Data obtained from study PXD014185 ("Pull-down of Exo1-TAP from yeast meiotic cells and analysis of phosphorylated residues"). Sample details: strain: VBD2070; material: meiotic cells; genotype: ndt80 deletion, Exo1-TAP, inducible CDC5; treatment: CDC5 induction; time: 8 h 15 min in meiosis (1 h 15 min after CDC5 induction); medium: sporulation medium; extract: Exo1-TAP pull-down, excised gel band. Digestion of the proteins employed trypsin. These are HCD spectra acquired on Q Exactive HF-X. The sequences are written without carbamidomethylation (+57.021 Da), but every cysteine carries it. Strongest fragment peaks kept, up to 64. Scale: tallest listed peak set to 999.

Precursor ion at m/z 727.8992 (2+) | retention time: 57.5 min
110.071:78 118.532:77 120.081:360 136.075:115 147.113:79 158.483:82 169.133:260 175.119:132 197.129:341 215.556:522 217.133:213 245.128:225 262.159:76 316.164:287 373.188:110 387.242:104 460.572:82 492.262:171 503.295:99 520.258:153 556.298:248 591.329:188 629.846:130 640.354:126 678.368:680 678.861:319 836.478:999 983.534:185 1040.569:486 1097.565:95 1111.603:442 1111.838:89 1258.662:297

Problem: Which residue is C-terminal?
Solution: Arginine, symbol R.

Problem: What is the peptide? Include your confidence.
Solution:
* VPFAGFPVHQLSR, probability 0.99

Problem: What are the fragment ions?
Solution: 110.071 imm H; 120.081 imm F; 169.133 a2; 175.119 y1; 197.129 b2; 245.128 y2-NH3; 316.164 int(PFA); 373.188 int(PFAG); 503.295 y4; 520.258 int(PFAGF); 556.298 y10^2+; 629.846 y11^2+; 640.354 y5; 678.368 y12^2+; 836.478 y7; 983.534 y8; 1040.569 y9; 1111.603 y10; 1258.662 y11

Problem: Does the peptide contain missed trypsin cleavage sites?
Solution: There are none.

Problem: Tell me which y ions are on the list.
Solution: y1, y4, y5, y7, y8, y9, y10, y11 and y12.

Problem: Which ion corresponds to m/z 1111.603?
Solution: m/z 1111.603, ion y10, the last 10 residues (AGFPVHQLSR), charge 1+.

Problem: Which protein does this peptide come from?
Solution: DNA mismatch repair protein MSH1, mitochondrial (MSH1, P25846), residues 134 to 146.